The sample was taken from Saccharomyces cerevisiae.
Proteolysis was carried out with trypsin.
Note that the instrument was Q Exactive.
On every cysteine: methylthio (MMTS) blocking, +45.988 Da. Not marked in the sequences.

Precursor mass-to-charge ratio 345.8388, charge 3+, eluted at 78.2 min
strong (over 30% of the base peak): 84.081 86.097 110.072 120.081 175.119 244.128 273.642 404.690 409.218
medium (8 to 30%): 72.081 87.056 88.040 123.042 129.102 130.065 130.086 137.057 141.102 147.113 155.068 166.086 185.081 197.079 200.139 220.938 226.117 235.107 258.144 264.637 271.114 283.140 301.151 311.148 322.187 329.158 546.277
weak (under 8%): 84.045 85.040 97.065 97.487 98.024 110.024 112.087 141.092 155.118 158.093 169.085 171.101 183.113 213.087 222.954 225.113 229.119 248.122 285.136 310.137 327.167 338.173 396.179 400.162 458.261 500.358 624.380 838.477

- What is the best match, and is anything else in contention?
  NIDFHSFR (confidence 0.99)

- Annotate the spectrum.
  y1 +R 175.12 | y2 +F 322.19 | y3 +S 409.22 | y4 +H 546.28 | y4^2 273.64 | y6^2 +DF 404.69 | y1-NH3 158.09 | y4-H2O^2 264.64 | y5-H2O^2 338.17 | y6-NH3^2 396.18 | a1 87.06 | a2 200.14 | int. ID 229.12 | int. SF 235.11 | int. FH 285.14 | int. DFH 400.16 | imm. L/I 86.10 | imm. D 88.04 | imm. H 110.07 | imm. R-NH3 112.09 | imm. F 120.08

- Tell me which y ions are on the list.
  y1, y2, y3, y4 and y6.

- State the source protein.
  Glutathione transferase 3 (GTT3, P39996), residues 295 to 302.